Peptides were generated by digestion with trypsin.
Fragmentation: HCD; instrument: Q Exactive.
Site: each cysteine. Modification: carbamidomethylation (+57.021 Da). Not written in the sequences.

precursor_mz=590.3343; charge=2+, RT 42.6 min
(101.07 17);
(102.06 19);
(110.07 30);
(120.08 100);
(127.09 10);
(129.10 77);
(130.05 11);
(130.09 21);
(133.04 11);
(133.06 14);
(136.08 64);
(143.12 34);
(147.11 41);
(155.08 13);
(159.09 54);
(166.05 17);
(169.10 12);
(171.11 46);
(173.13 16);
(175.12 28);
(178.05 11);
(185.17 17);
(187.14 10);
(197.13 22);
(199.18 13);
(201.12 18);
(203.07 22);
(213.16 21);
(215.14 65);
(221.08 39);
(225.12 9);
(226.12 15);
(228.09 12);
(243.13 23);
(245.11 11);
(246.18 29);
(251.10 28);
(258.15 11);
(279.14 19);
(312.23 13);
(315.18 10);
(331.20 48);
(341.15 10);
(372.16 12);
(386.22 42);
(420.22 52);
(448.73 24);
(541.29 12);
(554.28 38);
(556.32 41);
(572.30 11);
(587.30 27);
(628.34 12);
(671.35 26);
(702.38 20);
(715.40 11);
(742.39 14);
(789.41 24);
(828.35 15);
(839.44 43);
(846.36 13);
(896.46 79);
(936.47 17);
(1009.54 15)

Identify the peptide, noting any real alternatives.
- VAIGPADGLPNR | confident, 99%

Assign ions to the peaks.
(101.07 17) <none>;
(102.06 19) <none>;
(110.07 30) <none>;
(120.08 100) <none>;
(127.09 10) <none>;
(129.10 77) <none>;
(130.05 11) <none>;
(130.09 21) <none>;
(133.04 11) <none>;
(133.06 14) <none>;
(136.08 64) <none>;
(143.12 34) <a(2)>;
(147.11 41) <none>;
(155.08 13) <none>;
(159.09 54) <none>;
(166.05 17) <none>;
(169.10 12) <none>;
(171.11 46) <b(2)>;
(173.13 16) <none>;
(175.12 28) <y(1)>;
(178.05 11) <none>;
(185.17 17) <none>;
(187.14 10) <none>;
(197.13 22) <none>;
(199.18 13) <none>;
(201.12 18) <none>;
(203.07 22) <none>;
(213.16 21) <none>;
(215.14 65) <none>;
(221.08 39) <none>;
(225.12 9) <none>;
(226.12 15) <int GPA>;
(228.09 12) <none>;
(243.13 23) <none>;
(245.11 11) <none>;
(246.18 29) <none>;
(251.10 28) <none>;
(258.15 11) <none>;
(279.14 19) <none>;
(312.23 13) <none>;
(315.18 10) <none>;
(331.20 48) <none>;
(341.15 10) <int GPAD>;
(372.16 12) <none>;
(386.22 42) <y(3)>;
(420.22 52) <y(8)++>;
(448.73 24) <y(9)++>;
(541.29 12) <none>;
(554.28 38) <none>;
(556.32 41) <y(5)>;
(572.30 11) <none>;
(587.30 27) <none>;
(628.34 12) <none>;
(671.35 26) <y(6)>;
(702.38 20) <none>;
(715.40 11) <none>;
(742.39 14) <y(7)>;
(789.41 24) <none>;
(828.35 15) <none>;
(839.44 43) <y(8)>;
(846.36 13) <none>;
(896.46 79) <y(9)>;
(936.47 17) <none>;
(1009.54 15) <y(10)>